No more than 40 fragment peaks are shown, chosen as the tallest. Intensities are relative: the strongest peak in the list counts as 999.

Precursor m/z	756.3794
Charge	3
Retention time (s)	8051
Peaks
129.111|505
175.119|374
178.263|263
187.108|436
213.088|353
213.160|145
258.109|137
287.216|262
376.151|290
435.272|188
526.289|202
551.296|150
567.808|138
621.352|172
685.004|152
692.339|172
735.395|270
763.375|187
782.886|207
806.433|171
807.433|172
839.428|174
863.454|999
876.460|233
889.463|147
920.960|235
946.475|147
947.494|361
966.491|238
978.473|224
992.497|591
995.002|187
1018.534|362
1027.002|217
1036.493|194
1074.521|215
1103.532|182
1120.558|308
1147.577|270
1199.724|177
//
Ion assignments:
175.119: y1
435.272: y3
621.352: y4
735.395: y5
806.433: y6
863.454: y7
992.497: y8
1120.558: y9
692.339: b7
763.375: b8
876.460: b9
947.494: b10
1018.534: b11
1147.577: b12
1103.532: y9-17
946.475: y17-17^2+
995.002: y18-17^2+
258.109: internal-EQ
807.433: y6 M+1
Possible peptides:
* SSSPPHVAIAAEQEGANWFIR [99%]
Formula: C101H151N29O31; Monoisotopic mass: 2266.1131 Da; Precursor mass error: +1.5 ppm; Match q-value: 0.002; Precursor neutral mass: 2266.116 Da; Order not fixed by the main ion series: S1-V7, F19-I20

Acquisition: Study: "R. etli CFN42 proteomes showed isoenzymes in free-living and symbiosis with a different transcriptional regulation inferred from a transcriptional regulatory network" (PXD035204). Sample origin: Rhizobium etli CFN 42. The protein sample was treated with trypsin for digestion. Fragmentation by HCD; spectra measured on LTQ.